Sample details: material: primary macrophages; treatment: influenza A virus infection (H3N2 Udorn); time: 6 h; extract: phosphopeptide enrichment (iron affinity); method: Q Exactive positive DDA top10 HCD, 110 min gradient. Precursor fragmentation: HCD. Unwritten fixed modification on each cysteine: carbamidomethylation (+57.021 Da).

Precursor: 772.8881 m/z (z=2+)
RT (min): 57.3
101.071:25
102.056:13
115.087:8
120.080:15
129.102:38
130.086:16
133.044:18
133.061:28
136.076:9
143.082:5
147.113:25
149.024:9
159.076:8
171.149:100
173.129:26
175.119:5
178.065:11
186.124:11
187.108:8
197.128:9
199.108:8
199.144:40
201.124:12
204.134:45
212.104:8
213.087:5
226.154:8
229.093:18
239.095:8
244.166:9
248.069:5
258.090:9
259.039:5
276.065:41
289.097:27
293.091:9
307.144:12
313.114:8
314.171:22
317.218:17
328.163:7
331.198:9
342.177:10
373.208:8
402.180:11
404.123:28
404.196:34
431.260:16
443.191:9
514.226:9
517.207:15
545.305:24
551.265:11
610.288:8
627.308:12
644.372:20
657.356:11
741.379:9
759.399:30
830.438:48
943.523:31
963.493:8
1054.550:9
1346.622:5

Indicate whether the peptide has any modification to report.
No modification to report.

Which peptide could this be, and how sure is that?
1) VVDCQLADVNNIGK	99%

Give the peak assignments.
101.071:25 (imm Q)
102.056:13 (none)
115.087:8 (none)
120.080:15 (none)
129.102:38 (y1-H2O)
130.086:16 (y1-NH3)
133.044:18 (imm C(cam))
133.061:28 (none)
136.076:9 (none)
143.082:5 (none)
147.113:25 (y1)
149.024:9 (none)
159.076:8 (none)
171.149:100 (a2)
173.129:26 (none)
175.119:5 (none)
178.065:11 (none)
186.124:11 (y2-H2O)
187.108:8 (y2-NH3)
197.128:9 (none)
199.108:8 (none)
199.144:40 (b2)
201.124:12 (none)
204.134:45 (y2)
212.104:8 (none)
213.087:5 (none)
226.154:8 (none)
229.093:18 (int. NN)
239.095:8 (none)
244.166:9 (none)
248.069:5 (int. DC-CO)
258.090:9 (none)
259.039:5 (none)
276.065:41 (int. DC)
289.097:27 (int. CQ)
293.091:9 (none)
307.144:12 (none)
313.114:8 (none)
314.171:22 (b3)
317.218:17 (y3)
328.163:7 (int. VNN)
331.198:9 (none)
342.177:10 (int. NNI)
373.208:8 (none)
402.180:11 (int. CQL)
404.123:28 (int. DCQ)
404.196:34 (none)
431.260:16 (y4)
443.191:9 (int. DVNN)
514.226:9 (none)
517.207:15 (int. DCQL)
545.305:24 (y5)
551.265:11 (none)
610.288:8 (none)
627.308:12 (none)
644.372:20 (y6)
657.356:11 (none)
741.379:9 (none)
759.399:30 (y7)
830.438:48 (y8)
943.523:31 (y9)
963.493:8 (none)
1054.550:9 (y10-NH3)
1346.622:5 (none)

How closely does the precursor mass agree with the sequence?
Error in ppm: -3.1 (calculated m/z 772.8905).

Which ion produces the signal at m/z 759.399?
For m/z 759.399, the assignment is y7: the last 7 residues (DVNNIGK), charge 1+.

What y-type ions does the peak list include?
y1, y2, y3, y4, y5, y6, y7, y8 and y9.

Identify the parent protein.
Cytosol aminopeptidase (LAP3, P28838), residues 442 to 455.